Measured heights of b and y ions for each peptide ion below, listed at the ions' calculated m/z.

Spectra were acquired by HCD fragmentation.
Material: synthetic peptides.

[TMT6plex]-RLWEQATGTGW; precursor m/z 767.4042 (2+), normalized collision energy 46
205.10	100	y1
262.12	68	y2
363.17	2	y3
386.27	72	b1
471.77	99	b5^2
499.36	23	b2
507.29	20	b6^2
557.81	10	b7^2
586.32	6	b8^2
685.43	20	b3
814.48	92	b4
942.54	38	b5
1013.57	6	b6
1114.62	3	b7
1171.64	3	b8

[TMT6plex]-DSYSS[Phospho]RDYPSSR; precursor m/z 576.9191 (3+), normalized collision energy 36
175.12	100	y1
223.62	17	y4^2
262.15	6	y2
345.20	40	b1
349.18	14	y3
432.23	47	b2
440.72	8	y7^2
446.24	92	y4
595.29	40	b3
609.30	71	y5
682.32	6	b4
724.33	27	y6

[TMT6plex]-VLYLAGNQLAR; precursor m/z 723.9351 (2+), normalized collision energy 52
175.12	70	y1
246.16	10	y2
329.24	100	b1
359.24	6	y3
442.32	65	b2
487.30	2	y4
601.34	1	y5
605.39	47	b3
658.36	2	y6
718.47	15	b4
729.40	2	y7
789.51	4	b5
842.48	2	y8
846.53	3	b6
960.57	1	b7

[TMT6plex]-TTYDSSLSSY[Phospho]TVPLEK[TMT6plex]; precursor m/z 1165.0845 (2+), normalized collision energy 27
331.22	8	b1
376.28	32	y1
432.27	5	b2
505.32	12	y2
595.33	6	b3
710.36	48	b4
715.46	100	y4
797.39	7	b5
814.52	4	y5
884.42	8	b6
915.57	4	y6
997.50	20	b7
1084.54	10	b8
1171.57	4	b9
1245.63	9	y8
1332.66	14	y9
1515.65	5	b11
1614.71	28	b12
1619.81	16	y12
1953.89	5	b15

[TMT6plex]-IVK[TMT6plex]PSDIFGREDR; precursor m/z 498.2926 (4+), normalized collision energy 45
175.12	100	y1
290.15	23	y2
316.66	3	y5^2
343.25	34	b1
390.19	7	y6^2
400.29	35	b3^2
419.19	9	y3
442.32	18	b2
446.74	41	y7^2
492.34	7	b5^2
504.25	1	y8^2
516.95	2	y11^3
547.76	1	y9^2
549.85	66	b6^2
596.29	5	y10^2
606.02	3	b12^3
779.38	1	y6
1191.58	2	y10

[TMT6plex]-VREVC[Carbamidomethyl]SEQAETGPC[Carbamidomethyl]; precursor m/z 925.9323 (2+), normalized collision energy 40
179.05	32	y1
276.10	100	y2
329.24	4	b1
333.12	28	y3
434.17	4	y4
485.34	3	b2
545.28	15	b7^2
609.31	36	b8^2
614.38	3	b3
644.83	13	b9^2
709.35	10	b10^2
713.45	2	b4
759.87	1	b11^2
788.39	1	b12^2
960.51	1	b6
1089.56	8	b7
1217.61	4	b8
1288.65	2	b9
1417.69	2	b10

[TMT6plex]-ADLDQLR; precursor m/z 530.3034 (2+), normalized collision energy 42
175.12	63	y1
288.20	7	y2
301.21	11	b1
416.26	56	y3
529.32	23	b3
531.29	3	y4
644.35	100	b4
759.40	7	y6
772.40	24	b5

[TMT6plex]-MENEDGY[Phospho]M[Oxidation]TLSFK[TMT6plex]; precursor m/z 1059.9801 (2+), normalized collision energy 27
361.21	19	b1
376.28	44	y1
490.25	27	b2
523.34	24	y2
604.30	13	b3
610.38	43	y3
723.46	8	y4
733.34	21	b4
824.51	8	y5
848.37	100	b5
905.39	4	b6
971.54	5	y6
1148.42	5	b7
1271.59	29	y8
1295.45	3	b8
1386.62	3	y9
1509.58	4	b10
1629.71	3	y11

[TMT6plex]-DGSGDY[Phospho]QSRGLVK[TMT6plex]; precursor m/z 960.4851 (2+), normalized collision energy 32
345.20	37	b1
376.28	31	y1
402.22	5	b2
475.34	7	y2
489.25	5	b3
588.43	3	y3
630.34	13	y8^2
638.26	2	b9^2
645.45	14	y4
661.30	29	b5
716.36	3	y10^2
723.32	2	b11^2
772.85	12	b12^2
788.39	100	y12^2
801.55	3	y5
888.58	4	y6
1259.67	15	y8
1275.52	3	b9
1431.72	2	y10
1544.69	5	b12
1575.77	12	y12